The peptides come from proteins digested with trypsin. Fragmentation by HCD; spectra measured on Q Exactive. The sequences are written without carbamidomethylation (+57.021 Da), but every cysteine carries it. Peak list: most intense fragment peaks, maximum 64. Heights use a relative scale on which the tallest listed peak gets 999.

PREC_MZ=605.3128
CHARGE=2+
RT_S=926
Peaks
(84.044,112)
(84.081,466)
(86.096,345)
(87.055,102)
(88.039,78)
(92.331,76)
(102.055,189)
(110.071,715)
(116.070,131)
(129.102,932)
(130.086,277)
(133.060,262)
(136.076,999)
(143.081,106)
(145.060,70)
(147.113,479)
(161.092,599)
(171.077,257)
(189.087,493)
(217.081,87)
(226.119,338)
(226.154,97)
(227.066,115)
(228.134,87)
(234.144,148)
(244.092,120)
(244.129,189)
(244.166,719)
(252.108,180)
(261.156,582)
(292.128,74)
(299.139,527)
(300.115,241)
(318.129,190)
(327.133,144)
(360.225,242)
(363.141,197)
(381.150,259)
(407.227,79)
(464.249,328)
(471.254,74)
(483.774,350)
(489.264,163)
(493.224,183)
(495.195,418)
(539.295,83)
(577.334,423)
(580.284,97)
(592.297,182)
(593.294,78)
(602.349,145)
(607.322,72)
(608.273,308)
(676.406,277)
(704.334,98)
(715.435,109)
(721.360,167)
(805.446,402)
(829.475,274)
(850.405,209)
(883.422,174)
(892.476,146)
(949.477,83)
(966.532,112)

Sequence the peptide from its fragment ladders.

The precursor ion (m/z 605.3128, charge 2+) has a neutral mass of 1208.611 Da.

The y series goes from the C-terminus, and its starting value is water plus a proton (19.018):
y1 147.113: +128.095 = K
y2 261.156: +114.043 = N
y3 360.225: +99.069 = V
y4 489.264: +129.039 = E
y5 602.349: +113.085 = L/I
y6 715.435: +113.086 = L/I
y7 829.475: +114.040 = N
y8 966.532: +137.057 = H
Between the last y ion and the whole peptide (MH+): 243.09 = a gap that fits D + Q, or E + N, or G + W (order open)

b ladder as read from the N-terminus, with a proton (1.007) as the base:
b2 244.092: +243.085 = a gap that fits D + Q, or E + N, or G + W (order open)
b3 381.150: +137.058 = H
b4 495.195: +114.045 = N
b5 608.273: +113.078 = L/I
b6 721.360: +113.087 = L/I
b7 850.405: +129.045 = E
b8 949.477: +99.072 = V
From the final b ion to the full peptide (MH+, water subtracted): 242.13 = a gap that fits E + L/I, or K + N (order open)

Putting the steps together: <gap 243.085>HNLLEVNK. This is not a full sequence. L stands for leucine or isoleucine, which have the same mass.

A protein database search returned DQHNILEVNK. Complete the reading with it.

DQ weighs 243.086, for the gap of 243.085.
Whole peptide: calculated 1208.615 Da, measured 1208.611.

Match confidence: near certain, 99%
Assigned peaks:
ion	m/z
imm. E-H2O	84.044
imm. K-NH3	84.081
imm. L/I	86.096
imm. N	87.055
a1	88.039
imm. E	102.055
imm. H	110.071
y1-H2O	129.102
y1-NH3	130.086
y1	147.113
b2-NH3	227.066
b2	244.092
y2-NH3	244.129
y2	261.156
y3	360.225
b3-H2O	363.141
b3	381.150
y4-H2O	471.254
y8++	483.774
y4	489.264
b4	495.195
y9-NH3++	539.295
a5	580.284
y5	602.349
b5	608.273
b6-NH3	704.334
y6	715.435
b6	721.360
y7	829.475
b7	850.405
b8	949.477
y8	966.532